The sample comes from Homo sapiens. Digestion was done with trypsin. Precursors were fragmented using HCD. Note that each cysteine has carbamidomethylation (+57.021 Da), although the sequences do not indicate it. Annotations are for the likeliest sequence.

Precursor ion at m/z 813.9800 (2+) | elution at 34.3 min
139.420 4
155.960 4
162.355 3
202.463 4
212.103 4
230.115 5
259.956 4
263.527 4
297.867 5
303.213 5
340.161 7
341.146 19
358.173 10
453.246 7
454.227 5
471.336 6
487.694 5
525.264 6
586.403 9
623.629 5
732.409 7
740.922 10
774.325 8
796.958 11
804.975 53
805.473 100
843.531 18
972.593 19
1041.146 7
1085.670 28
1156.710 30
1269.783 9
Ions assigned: 303.213 (y2 +RK), 586.403 (y5 +AVL), 843.531 (y7 +EK), 972.593 (y8 +E), 1085.670 (y9 +L), 1156.710 (y10 +A), 1269.783 (y11 +L), 230.115 (b2 +QT), 358.173 (b3 +Q), 740.922 (b13²⁺), 212.103 (b2-H2O), 340.161 (b3-H2O), 341.146 (b3-NH3), 453.246 (b4-H2O), 454.227 (b4-NH3), 525.264 (b5-NH3), 732.409 (b13-NH3²⁺), 804.975 (p-H2O²⁺), 805.473 (p-NH3²⁺)
Candidates: {"QTQLALEEKAVLRK": "very strong"}
Chemical formula: C71H127N21O22
Explained intensity: 83%
From protein: Plasmalemma vesicle-associated protein (PLVAP, Q9BX97)
Protein positions: 343-356
Measured neutral mass: 1625.945 Da